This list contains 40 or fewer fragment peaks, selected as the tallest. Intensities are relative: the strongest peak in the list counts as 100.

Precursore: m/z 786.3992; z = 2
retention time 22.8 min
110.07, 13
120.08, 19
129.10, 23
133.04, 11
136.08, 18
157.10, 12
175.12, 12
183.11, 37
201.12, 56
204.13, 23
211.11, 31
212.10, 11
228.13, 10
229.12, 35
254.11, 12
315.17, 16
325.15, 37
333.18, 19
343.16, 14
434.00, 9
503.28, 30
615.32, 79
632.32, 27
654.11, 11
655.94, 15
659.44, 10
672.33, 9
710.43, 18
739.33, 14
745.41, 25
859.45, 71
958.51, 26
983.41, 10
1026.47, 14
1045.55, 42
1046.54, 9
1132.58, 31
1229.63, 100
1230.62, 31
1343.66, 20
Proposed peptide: EVNPSSVNIEGLEGK
Confidence: firm
Other possibilities: none
PTMs: none
Theoretical neutral mass: 1570.7839 Da
Intensity explained: 73%
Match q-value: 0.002
Protein match: AHNAK nucleoprotein (Ahnak, E9Q616)
Position in protein: 361-375
Species: Mus musculus
Observed mass: 1570.784 Da
Peptide ends: one end was not made by the enzyme
Order taken from the database: E1-V2, G11-L12, G14-K15
Ion assignments:
110.07, 13 ?
120.08, 19 ?
129.10, 23 y1-H2O
133.04, 11 ?
136.08, 18 ?
157.10, 12 ?
175.12, 12 ?
183.11, 37 ?
201.12, 56 a2
204.13, 23 y2
211.11, 31 b2-H2O
212.10, 11 NP internal
228.13, 10 NI internal
229.12, 35 b2
254.11, 12 ?
315.17, 16 a3
325.15, 37 b3-H2O
333.18, 19 y3
343.16, 14 b3
434.00, 9 ?
503.28, 30 y5
615.32, 79 y12++
632.32, 27 y6
654.11, 11 ?
655.94, 15 ?
659.44, 10 ?
672.33, 9 y13++
710.43, 18 ?
739.33, 14 ?
745.41, 25 y7
859.45, 71 y8
958.51, 26 y9
983.41, 10 ?
1026.47, 14 ?
1045.55, 42 y10
1046.54, 9 ?
1132.58, 31 y11
1229.63, 100 y12
1230.62, 31 ?
1343.66, 20 y13

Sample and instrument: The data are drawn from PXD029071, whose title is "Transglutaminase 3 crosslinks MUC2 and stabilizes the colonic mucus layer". Sample: Mus musculus. The study asks whether transglutaminase 3 (TGM3) cross-links the MUC2 mucin and stabilizes the colonic mucus layer. Colonic mucus from wild-type and Tgm3 knockout mice was separated by composite agarose-PAGE, and MUC2 bands were excised and analysed by LC-MS/MS to characterise the mucin. The sample: strain: C57BL/6N; material: colonic mucus, MUC2 gel band; genotype: wild type. Digest: trypsin. Instrument | Q Exactive HF.